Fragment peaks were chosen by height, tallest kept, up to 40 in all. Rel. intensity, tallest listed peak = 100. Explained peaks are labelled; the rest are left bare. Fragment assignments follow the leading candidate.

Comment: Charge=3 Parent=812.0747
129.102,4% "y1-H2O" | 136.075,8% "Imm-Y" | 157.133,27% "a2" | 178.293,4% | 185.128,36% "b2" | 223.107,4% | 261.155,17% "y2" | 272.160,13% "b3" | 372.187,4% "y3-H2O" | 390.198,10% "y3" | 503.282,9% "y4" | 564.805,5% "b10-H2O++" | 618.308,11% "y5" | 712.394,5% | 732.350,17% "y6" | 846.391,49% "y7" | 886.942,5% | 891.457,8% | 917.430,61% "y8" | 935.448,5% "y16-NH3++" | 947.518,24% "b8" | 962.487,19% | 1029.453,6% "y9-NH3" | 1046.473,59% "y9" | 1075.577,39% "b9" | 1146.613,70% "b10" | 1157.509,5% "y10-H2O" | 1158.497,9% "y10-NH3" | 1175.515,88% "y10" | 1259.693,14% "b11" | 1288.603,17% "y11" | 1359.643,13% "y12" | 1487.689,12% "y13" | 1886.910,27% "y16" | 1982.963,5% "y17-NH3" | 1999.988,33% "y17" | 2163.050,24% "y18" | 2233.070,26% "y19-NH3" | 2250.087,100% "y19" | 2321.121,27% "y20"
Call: LASYLDK(cam)VQALEEANNDLENK [0.55] / LASYLD(cam)KVQALEEANNDLENK [0.15]
The peaks do not settle the modification site.

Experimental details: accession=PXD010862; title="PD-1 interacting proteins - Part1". Derived from Mus musculus. Conditions of this sample: material: CD4+ effector T cells; extract: Strep-Tactin affinity purification of PD-1 complexes. Enzyme used for proteolysis: trypsin. Mass spectrometer used: Orbitrap Fusion Lumos. Note that fragments of known charge are reported as if singly charged.